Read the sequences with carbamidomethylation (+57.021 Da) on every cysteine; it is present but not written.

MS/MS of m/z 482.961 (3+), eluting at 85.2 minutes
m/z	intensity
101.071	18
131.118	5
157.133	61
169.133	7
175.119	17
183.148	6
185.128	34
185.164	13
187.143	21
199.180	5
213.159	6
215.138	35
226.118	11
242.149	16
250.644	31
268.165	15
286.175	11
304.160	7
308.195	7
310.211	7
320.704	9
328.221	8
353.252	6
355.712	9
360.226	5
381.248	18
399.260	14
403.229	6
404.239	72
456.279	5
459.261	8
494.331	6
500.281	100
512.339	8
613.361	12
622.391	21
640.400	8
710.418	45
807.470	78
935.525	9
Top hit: ALTLIQPPLPVER - 99%
Molecular formula: C67H115N17O18 | Intensity explained: 92% | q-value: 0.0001 | Neutral mass: 1445.861 Da
Fragment ions:
ion	m/z
imm(Q)	101.07
a2	157.13
y1	175.12
b2	185.13
int LT-CO	187.14
int LT	215.14
int QP	226.12
int IQ	242.15
y4^2+	250.64
b3-H2O	268.17
b3	286.18
y2	304.16
int PPL	308.20
int LPV	310.21
int LTL	328.22
y6^2+	355.71
b4-H2O	381.25
b4	399.26
y3	403.23
y7^2+	404.24
int TLIQ	456.28
y8-H2O^2+	459.26
b5-H2O	494.33
y4	500.28
b5	512.34
y5	613.36
b6-H2O	622.39
b6	640.40
y6	710.42
y7	807.47
y8	935.53

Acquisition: Organism of origin: Marchantia polymorpha. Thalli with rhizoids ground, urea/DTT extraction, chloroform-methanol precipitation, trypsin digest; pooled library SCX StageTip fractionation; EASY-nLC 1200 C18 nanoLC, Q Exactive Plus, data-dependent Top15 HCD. Sample conditions: run type: fraction series; material: thallus with rhizoids; pooled conditions: Tak-1, Tak-2, Mpfer-1, Mpmri-1; extract: strong cation exchange fractionation; fraction: SCX fraction 6. Digestion enzyme: trypsin. Which instrument and fragmentation? Q Exactive Plus and HCD.